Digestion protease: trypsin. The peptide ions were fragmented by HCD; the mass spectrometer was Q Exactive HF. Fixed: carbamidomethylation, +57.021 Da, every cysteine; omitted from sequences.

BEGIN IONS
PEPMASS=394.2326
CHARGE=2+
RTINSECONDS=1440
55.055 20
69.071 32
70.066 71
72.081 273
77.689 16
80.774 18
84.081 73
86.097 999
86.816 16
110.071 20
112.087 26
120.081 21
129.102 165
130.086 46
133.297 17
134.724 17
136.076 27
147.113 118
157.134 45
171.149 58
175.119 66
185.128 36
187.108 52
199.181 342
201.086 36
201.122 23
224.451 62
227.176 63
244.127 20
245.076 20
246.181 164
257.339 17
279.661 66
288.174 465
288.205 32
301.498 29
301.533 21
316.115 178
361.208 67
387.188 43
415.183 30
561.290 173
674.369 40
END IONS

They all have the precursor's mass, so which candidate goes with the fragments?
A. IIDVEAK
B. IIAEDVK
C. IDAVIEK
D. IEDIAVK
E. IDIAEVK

Choice B (IIAEDVK).

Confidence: high
Fragment assignments: y1+ at 147.113; y2+ at 246.181; y3+ at 361.208; y5+ at 561.290; y6+ at 674.369; b2+ at 227.176; y1-H2O+ at 129.102; y1-NH3+ at 130.086; a2+ at 199.181; int IA-CO at 157.134; int IA at 185.128; int AE at 201.086; int ED at 245.076; int AED at 316.115; int AEDV at 415.183; imm(V) at 72.081; imm(K-NH3) at 84.081; imm(L/I) at 86.097